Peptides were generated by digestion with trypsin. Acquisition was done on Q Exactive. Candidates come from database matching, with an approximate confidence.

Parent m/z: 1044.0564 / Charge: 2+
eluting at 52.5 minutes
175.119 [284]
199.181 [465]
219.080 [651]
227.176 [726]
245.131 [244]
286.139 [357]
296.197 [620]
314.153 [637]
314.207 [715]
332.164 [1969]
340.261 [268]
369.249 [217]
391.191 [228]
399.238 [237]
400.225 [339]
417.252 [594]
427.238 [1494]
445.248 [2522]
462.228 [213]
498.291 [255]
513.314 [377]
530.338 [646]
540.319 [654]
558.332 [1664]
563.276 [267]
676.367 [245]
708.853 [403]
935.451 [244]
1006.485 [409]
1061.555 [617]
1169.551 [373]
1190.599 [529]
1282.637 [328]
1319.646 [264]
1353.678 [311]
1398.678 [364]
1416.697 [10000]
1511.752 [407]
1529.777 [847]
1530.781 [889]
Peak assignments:
1416.70  y13
445.25  b4
332.16  internal-ISM
558.33  b5
427.24  b4-H2O
1530.78  y14 isotope
1529.78  y14
227.18  b2
314.21  b3
540.32  b5-H2O
219.08  internal-SM
530.34  a5
314.15  internal-ISM-H2O
296.20  b3-H2O
1061.56  y10
417.25  a4
1190.60  y11
199.18  a2
1511.75  y14-H2O
708.85  y13 2+
1398.68  y13-H2O
175.12  y1
563.28  y5
1319.65  y12
676.37  y6
245.13  internal-ML
391.19  y3
462.23  y4
Shortlist:
#1 LISMLIPEEGSQILTASER (prob. 99%)
Modifications: none | Molecular formula: C90H155N23O31S | Calculated mass: 2086.0980 Da | Cleavages seen: 13 of 18 | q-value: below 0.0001 | Neutral mass: 2086.098 Da